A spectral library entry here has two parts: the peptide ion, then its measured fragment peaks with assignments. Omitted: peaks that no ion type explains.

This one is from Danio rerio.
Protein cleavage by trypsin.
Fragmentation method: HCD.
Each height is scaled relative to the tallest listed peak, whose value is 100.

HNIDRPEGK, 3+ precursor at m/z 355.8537
129.1026 100 y_1-H2O
130.0867 64 y_1-NH3
147.1131 74 y_1
204.1351 89 y_2
252.1109 87 b_2
293.6684 37 y_5(2+)
347.1860 34 b_3-H2O
407.7244 49 y_7(2+)
431.7148 38 b_7(2+)
460.2249 61 b_8(2+)
464.7527 30 y_8(2+)
701.3610 59 y_6
814.4355 41 y_7
Conf.: almost certain, 99%

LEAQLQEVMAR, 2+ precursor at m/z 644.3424
173.0927 2 int. EA-CO
175.1195 17 y_1
183.0770 12 int. EA-H2O
200.1036 28 int. AQ
201.0876 2 int. EA
214.1557 4 int. QL-CO
215.1396 66 a_2
225.1238 3 b_2-H2O
229.1305 2 y_2-NH3
242.1505 7 int. QL
243.1346 80 b_2
246.1567 11 y_2
258.1097 3 int. QE
296.1605 3 b_3-H2O
311.1358 9 int. EAQ-H2O
313.1879 6 int. AQL
314.1718 16 b_3
329.1463 8 int. EAQ
353.1825 4 int. LQE-H2O
357.1769 2 int. QEV
358.1824 3 y_6-H2O(2+)
360.1707 3 y_3-NH3
371.1931 4 int. LQE
377.1976 20 y_3
414.2371 2 a_4
424.2188 3 b_4-H2O
425.2038 2 b_4-NH3
442.2307 12 b_4
476.2660 24 y_4
478.7537 10 y_8-H2O(2+)
514.7637 2 y_9-NH3(2+)
527.3188 2 a_5
555.3145 3 b_5
605.3090 42 y_5
715.3569 6 y_6-H2O
716.3420 12 y_6-NH3
733.3680 92 y_6
829.4257 4 y_7-NH3
846.4521 100 y_7
956.5010 3 y_8-H2O
957.4857 15 y_8-NH3
974.5115 37 y_8
1028.5208 7 y_9-NH3
1045.5490 87 y_9
1156.5815 5 y_10-H2O
1174.5917 14 y_10
Conf.: almost certain, 99%